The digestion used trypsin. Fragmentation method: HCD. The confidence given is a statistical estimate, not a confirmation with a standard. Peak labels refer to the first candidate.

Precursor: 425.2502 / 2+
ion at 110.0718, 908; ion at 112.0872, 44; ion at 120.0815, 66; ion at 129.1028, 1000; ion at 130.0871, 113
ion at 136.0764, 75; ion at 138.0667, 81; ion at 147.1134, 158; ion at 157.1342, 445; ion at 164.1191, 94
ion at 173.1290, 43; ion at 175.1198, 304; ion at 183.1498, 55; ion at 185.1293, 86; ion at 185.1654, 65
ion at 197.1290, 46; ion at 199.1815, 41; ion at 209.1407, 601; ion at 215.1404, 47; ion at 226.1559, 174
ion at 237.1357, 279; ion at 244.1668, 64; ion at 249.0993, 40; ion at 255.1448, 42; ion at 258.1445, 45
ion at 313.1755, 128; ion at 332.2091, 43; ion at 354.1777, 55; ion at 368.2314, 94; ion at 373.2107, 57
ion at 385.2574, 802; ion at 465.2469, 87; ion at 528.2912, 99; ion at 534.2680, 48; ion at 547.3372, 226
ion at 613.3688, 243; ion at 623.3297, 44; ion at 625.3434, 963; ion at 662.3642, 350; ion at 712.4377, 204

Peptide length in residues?
Residue count: 7.

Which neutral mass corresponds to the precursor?
Neutral mass = 2 × (m/z − 1.00728) = 848.486 Da.

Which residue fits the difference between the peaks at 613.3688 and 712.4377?
Spacing 99.0689 -> valine (V), residue mass 99.0684.

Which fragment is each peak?
H immonium 110.0718, R-17 immonium 112.0872, y1 175.1198, a2 209.1407, b2 237.1357, b3-18 332.2091, y3-17 368.2314, y3 385.2574, b4 465.2469, y5 613.3688, y6 712.4377

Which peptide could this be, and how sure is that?
HVLDPIR
ID confidence: 95%

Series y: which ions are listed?
y1, y3, y5 and y6.